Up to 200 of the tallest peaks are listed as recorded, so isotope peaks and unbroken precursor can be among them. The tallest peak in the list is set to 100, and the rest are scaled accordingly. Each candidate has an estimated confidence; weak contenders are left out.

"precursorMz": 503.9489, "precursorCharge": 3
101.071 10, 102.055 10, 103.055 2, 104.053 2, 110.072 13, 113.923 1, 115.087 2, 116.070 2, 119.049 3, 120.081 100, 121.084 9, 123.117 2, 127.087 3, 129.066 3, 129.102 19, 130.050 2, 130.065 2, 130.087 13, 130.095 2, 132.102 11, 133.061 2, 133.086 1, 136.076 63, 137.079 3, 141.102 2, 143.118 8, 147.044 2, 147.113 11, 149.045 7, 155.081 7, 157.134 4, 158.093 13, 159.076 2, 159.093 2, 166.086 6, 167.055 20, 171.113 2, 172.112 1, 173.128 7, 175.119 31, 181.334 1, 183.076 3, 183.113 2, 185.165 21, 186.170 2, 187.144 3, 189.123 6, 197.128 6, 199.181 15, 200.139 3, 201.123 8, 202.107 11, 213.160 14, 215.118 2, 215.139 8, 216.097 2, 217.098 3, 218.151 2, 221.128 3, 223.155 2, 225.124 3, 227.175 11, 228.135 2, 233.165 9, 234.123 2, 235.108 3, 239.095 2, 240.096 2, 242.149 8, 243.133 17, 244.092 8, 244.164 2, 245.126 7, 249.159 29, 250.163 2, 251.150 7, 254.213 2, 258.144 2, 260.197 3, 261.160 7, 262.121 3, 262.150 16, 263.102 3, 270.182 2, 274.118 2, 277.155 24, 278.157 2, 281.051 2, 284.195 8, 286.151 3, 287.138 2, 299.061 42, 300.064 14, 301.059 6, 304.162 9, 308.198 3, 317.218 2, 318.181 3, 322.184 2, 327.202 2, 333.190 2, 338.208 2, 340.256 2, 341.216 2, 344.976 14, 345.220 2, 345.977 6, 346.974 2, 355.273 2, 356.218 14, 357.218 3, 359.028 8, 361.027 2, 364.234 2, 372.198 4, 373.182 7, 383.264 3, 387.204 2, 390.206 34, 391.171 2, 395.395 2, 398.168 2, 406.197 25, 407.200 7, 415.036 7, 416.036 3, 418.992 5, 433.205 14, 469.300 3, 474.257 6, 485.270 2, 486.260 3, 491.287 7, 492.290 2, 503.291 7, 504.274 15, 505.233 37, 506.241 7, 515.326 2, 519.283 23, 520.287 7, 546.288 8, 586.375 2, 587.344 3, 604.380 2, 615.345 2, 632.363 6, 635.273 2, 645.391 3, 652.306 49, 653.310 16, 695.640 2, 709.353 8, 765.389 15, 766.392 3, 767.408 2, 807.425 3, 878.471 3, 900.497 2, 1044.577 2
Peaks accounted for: 175.119 (y1); 262.150 (y2); 390.206 (y3); 652.306 (y5); 765.389 (y6); 878.471 (y7); 277.155 (b2); 406.197 (b3); 519.283 (b4); 632.363 (b5); 158.093 (y1-NH3); 245.126 (y2-NH3); 372.198 (y3-H2O); 373.182 (y3-NH3); 635.273 (y5-NH3); 249.159 (a2); 491.287 (a4); 199.181 (internal LI-CO); 215.139 (internal LE-CO); 216.097 (internal QS); 225.124 (internal LE-H2O); 227.175 (internal LI); 233.165 (internal LF-CO); 235.108 (internal FD-CO); 243.133 (internal LE); 244.092 (internal DQ); 261.160 (internal LF); 263.102 (internal FD); 338.208 (internal LEL-H2O); 356.218 (internal LEL); 469.300 (internal LELI); 101.071 (immonium Q); 102.055 (immonium E); 120.081 (immonium F); 136.076 (immonium Y); 121.084 (immonium F isotope); 137.079 (immonium Y isotope); 250.163 (a2 isotope); 278.157 (b2 isotope); 357.218 (internal LEL isotope); 407.200 (b3 isotope); 492.290 (a4 isotope); 520.287 (b4 isotope); 653.310 (y5 isotope); 766.392 (y6 isotope)
Candidate peptides:
* YLELILLFDQSR (confidence 0.99)
Modified residues: none; Molecular formula: C71H112N16O20; Theoretical neutral mass: 1508.8239 Da; Share of listed intensity explained: 52%; Backbone bonds with an ion: 9 of 11; Source protein: Disintegrin and metalloproteinase domain-containing protein 30 (ADAM30, Q9UKF2); Taxon: Homo sapiens; Order not fixed by the main ion series: Y1-L2, F8-D9

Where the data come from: Species of origin: Homo sapiens. Sample details: material: ejaculated spermatozoa. Protease for the digest: trypsin. The fragments were produced by HCD.